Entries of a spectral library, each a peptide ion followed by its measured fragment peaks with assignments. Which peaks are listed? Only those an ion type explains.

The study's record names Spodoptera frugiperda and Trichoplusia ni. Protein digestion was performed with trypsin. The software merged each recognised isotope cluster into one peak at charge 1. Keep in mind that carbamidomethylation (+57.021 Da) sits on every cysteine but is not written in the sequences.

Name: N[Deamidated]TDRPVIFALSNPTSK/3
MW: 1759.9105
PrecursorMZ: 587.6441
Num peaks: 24
120.081 49 imm. F
129.102 3 y1-H2O
130.086 2 y1-NH3
147.113 3 y1
191.119 4 int FA-CO
219.112 4 int FA
342.670 5 b6++
414.233 4 y4-H2O
432.247 37 y4
472.747 5 b8++
488.209 5 b4
508.266 4 b9++
546.290 14 y5
633.320 60 y6
656.337 5 b12-H2O++
684.329 36 b6
746.407 42 y7
769.428 18 a7
797.416 100 b7
799.437 4 y8-H2O
817.444 44 y8
944.488 39 b8
964.517 22 y9
1015.524 47 b9
Conf.: 95%